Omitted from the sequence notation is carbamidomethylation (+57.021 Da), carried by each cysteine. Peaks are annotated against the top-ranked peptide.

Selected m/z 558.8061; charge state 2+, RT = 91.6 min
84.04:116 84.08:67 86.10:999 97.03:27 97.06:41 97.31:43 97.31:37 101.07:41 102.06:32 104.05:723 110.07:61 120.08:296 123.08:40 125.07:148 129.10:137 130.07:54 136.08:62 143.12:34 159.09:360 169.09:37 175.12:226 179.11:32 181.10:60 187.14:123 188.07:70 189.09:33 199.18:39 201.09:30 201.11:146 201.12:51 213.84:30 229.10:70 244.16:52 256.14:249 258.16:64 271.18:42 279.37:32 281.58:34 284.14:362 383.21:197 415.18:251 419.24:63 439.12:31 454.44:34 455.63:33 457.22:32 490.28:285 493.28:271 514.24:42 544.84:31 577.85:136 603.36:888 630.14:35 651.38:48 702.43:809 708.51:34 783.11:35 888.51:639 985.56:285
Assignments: 86.10 (imm. L/I) | 104.05 (imm. M) | 159.09 (imm. W) | 175.12 (y1) | 201.11 (a2) | 229.10 (b2) | 256.14 (internal PW-CO) | 271.18 (y2-NH3) | 284.14 (internal PW) | 383.21 (internal PWV) | 415.18 (b3) | 419.24 (y3) | 490.28 (y4) | 493.28 (y8²⁺) | 603.36 (y5) | 702.43 (y6) | 888.51 (y7) | 985.56 (y8)
Possible peptides: {"MPWVLAMIR": 0.99}
Modified residues: none
Chemical formula: C52H85N13O10S2
Monoisotopic mass: 1115.5984 Da
Mass error: -0.7 ppm
Bond coverage: 7 of 8
From protein: Glutathione S-transferase theta-1 (GSTT1, P30711)
Organism: Homo sapiens
Precursor neutral mass: 1115.598 Da
Stretches of unproven order: M7-I8

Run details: Organism of origin: Homo sapiens. Conditions of this sample: material: lung tissue; clinical group: lung adenocarcinoma tumor; method: nanoLC-MS/MS, Q Exactive Plus, data-dependent, label-free. Method used for fragmentation: HCD.